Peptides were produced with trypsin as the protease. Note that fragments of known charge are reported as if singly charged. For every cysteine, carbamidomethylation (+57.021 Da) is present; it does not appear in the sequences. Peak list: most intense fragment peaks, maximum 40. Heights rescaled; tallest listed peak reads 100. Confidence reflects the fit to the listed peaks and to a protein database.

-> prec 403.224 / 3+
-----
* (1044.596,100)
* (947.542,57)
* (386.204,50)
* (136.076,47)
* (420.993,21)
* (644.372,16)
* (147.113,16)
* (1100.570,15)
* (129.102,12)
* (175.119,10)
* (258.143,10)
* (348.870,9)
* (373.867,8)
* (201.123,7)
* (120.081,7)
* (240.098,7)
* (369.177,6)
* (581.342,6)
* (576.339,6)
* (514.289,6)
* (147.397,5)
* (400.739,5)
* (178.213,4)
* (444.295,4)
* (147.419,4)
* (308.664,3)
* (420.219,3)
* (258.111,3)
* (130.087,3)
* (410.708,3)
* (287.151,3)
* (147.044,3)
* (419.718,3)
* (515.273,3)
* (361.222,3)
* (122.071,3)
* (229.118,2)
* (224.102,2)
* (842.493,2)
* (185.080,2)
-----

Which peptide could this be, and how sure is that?
YPFRPSVSVR (almost certain)

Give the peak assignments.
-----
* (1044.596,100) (y9)
* (947.542,57) (y8)
* (386.204,50) (unassigned)
* (136.076,47) (Y immonium)
* (420.993,21) (unassigned)
* (644.372,16) (y6)
* (147.113,16) (unassigned)
* (1100.570,15) (unassigned)
* (129.102,12) (unassigned)
* (175.119,10) (y1)
* (258.143,10) (unassigned)
* (348.870,9) (y9+++)
* (373.867,8) (unassigned)
* (201.123,7) (unassigned)
* (120.081,7) (F immonium)
* (240.098,7) (unassigned)
* (369.177,6) (unassigned)
* (581.342,6) (unassigned)
* (576.339,6) (unassigned)
* (514.289,6) (y9-NH3++)
* (147.397,5) (unassigned)
* (400.739,5) (y7++)
* (178.213,4) (unassigned)
* (444.295,4) (unassigned)
* (147.419,4) (unassigned)
* (308.664,3) (unassigned)
* (420.219,3) (unassigned)
* (258.111,3) (unassigned)
* (130.087,3) (unassigned)
* (410.708,3) (unassigned)
* (287.151,3) (unassigned)
* (147.044,3) (unassigned)
* (419.718,3) (unassigned)
* (515.273,3) (unassigned)
* (361.222,3) (y3)
* (122.071,3) (unassigned)
* (229.118,2) (unassigned)
* (224.102,2) (unassigned)
* (842.493,2) (unassigned)
* (185.080,2) (unassigned)
-----